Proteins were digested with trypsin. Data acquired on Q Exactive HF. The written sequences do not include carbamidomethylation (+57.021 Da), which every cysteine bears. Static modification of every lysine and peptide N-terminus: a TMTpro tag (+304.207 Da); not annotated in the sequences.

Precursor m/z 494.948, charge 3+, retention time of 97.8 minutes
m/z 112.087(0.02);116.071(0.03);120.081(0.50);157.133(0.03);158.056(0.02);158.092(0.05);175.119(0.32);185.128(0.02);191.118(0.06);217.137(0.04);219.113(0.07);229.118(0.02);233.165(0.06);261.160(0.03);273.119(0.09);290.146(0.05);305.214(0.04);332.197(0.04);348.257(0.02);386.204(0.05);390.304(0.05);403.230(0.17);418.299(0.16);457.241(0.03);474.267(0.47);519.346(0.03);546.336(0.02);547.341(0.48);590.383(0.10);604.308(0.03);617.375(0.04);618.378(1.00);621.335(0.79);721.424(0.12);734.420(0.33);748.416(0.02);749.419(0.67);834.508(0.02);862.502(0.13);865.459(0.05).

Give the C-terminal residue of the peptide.
Arginine, R.

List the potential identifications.
LEAMLFALDR
Estimated confidence: almost certain

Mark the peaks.
mz,ion
112.087,Imm-R-NH3
120.081,Imm-F
157.133,internal-AL-CO
158.092,y1-NH3
175.119,y1
185.128,internal-AL
191.118,internal-FA-CO
219.113,internal-FA
229.118,internal-LD
233.165,internal-LF-CO
261.160,internal-LF
273.119,y2-NH3
290.146,y2
305.214,tag ion
332.197,internal-LFA
386.204,y3-NH3
390.304,a1
403.230,y3
418.299,b1
457.241,y4-NH3
474.267,y4
519.346,a2
547.341,b2
590.383,a3
604.308,y5-NH3
618.378,b3
621.335,y5
721.424,a4
734.420,y6
749.419,b4
834.508,a5
862.502,b5
865.459,y7

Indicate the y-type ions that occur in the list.
y1, y2, y3, y4, y5, y6 and y7.

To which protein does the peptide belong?
Metabotropic glutamate receptor 4 (Grm4, P31423), residues 79 to 88 (other genes whose proteins hold it: 1).